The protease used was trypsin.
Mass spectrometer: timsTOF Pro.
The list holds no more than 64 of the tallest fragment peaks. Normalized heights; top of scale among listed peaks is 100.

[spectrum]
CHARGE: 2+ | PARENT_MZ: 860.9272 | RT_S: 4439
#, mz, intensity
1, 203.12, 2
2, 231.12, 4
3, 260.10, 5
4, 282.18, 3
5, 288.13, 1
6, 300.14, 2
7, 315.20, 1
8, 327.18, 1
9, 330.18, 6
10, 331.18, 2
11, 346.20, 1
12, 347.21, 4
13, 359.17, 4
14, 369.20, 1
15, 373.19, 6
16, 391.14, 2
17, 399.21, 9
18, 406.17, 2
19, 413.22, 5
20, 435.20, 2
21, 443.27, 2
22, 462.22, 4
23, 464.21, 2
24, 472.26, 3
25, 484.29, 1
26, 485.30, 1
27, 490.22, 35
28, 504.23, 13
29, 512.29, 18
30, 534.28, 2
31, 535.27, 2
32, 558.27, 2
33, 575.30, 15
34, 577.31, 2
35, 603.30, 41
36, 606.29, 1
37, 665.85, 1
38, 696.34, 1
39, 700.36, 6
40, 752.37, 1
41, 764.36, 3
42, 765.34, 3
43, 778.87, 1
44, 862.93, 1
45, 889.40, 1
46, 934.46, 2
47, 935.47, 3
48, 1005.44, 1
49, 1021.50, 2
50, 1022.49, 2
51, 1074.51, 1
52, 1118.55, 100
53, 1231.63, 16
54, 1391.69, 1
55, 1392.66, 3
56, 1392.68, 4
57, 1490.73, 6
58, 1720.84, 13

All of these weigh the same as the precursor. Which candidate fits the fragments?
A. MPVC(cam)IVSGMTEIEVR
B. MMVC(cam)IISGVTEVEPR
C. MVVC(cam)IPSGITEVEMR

C (MVVC(cam)IPSGITEVEMR).

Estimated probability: 0.99
Peak assignments: 1118.55 -> y10, 603.30 -> b5, 490.22 -> b4, 1231.63 -> y11, 575.30 -> a5, 1720.84 -> precursor, 700.36 -> b6, 330.18 -> b3, 373.19 -> internal VC(cam)I, 1490.73 -> y13, 260.10 -> internal VC(cam), 231.12 -> b2, 462.22 -> a4, 359.17 -> internal VVC(cam), 472.26 -> internal VVC(cam)I, 764.36 -> y6, 534.28 -> y4, 435.20 -> y3, 1022.49 -> y9 isotope, 1021.50 -> y9, 203.12 -> a2, 934.46 -> y8, 696.34 -> y12^2+